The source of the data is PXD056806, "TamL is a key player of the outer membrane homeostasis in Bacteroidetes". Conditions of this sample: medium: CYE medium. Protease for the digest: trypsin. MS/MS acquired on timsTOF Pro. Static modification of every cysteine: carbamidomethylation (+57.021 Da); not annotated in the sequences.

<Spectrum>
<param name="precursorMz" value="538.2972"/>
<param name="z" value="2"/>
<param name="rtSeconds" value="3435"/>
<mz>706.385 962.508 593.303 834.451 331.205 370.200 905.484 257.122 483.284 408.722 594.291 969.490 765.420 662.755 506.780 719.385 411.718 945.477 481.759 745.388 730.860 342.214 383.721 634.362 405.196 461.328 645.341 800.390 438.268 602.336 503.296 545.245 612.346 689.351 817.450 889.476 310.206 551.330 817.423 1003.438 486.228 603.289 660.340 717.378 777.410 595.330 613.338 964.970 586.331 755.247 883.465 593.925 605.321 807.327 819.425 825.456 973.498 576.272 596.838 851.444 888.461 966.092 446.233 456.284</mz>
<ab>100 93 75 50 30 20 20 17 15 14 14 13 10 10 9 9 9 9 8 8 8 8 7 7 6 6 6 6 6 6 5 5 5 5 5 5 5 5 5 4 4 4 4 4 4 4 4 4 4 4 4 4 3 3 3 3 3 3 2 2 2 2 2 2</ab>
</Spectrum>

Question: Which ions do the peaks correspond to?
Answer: 331.205 -> y3, 408.722 -> y7-H2O++, 446.233 -> y4, 481.759 -> y9++, 483.284 -> b5, 576.272 -> y5-NH3, 593.303 -> y5, 612.346 -> b6-H2O, 613.338 -> b6-NH3, 689.351 -> y6-NH3, 706.385 -> y6, 745.388 -> b7, 817.423 -> y7-NH3, 834.451 -> y7, 883.465 -> b9-H2O, 888.461 -> y8-NH3, 905.484 -> y8, 945.477 -> y9-NH3, 962.508 -> y9

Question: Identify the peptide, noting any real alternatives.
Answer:
- LGAQLFDGVR - almost certain

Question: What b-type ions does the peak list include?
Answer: b5 and b7.

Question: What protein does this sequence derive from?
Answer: Porin (SAMN05444388_101124, A0A1M5FVJ1), residues 113 to 122.

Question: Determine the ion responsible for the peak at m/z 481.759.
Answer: At m/z 481.759: y9++, corresponding to the last 9 residues (GAQLFDGVR), charge 2+.

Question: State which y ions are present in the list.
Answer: y3, y4, y5, y6, y7, y8 and y9.